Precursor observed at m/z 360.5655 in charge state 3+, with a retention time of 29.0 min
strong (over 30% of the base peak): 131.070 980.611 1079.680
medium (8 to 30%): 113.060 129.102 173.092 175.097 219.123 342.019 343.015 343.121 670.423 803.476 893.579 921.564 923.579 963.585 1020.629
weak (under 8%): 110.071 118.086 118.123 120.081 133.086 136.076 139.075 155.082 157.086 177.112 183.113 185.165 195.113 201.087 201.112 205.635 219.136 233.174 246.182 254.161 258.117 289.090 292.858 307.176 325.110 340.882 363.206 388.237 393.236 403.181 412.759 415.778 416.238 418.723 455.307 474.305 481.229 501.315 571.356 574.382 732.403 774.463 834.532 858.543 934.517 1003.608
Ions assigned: 118.09: y1 +V | 474.31: y4 +LRS | 670.42: y6 +PV | 923.58: y8 +PR | 254.16: b2 +RP | 205.64: b3++ +R | 393.24: b3-NH3 | 858.54: b7-NH3 | 1079.68: parent
Top candidate: RPRPVLRSV (confidence 90%)
Modifications: none
Formula: C47H86N18O11
Precursor error: +2.1 ppm
Backbone bonds with an ion: 5 of 8
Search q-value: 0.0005
From protein: von Hippel-Lindau disease tumor suppressor (VHL, P40337)
Taxon: Homo sapiens
Neutral mass: 1078.675 Da
Residues whose order the peaks leave open: P4-V5, L6-S8

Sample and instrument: Taxon: Homo sapiens. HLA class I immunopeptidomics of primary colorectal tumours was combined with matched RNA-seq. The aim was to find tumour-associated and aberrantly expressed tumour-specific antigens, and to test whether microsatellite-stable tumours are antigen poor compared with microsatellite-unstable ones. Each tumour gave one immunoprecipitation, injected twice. The sample: material: primary tumor tissue (large intestine); clinical group: mucinous adenocarcinoma; extract: HLA class I peptides (W6/32 immunoprecipitation). Digestion protocol: none (no protease). The mass spectrometer used for acquisition was Orbitrap Ascend.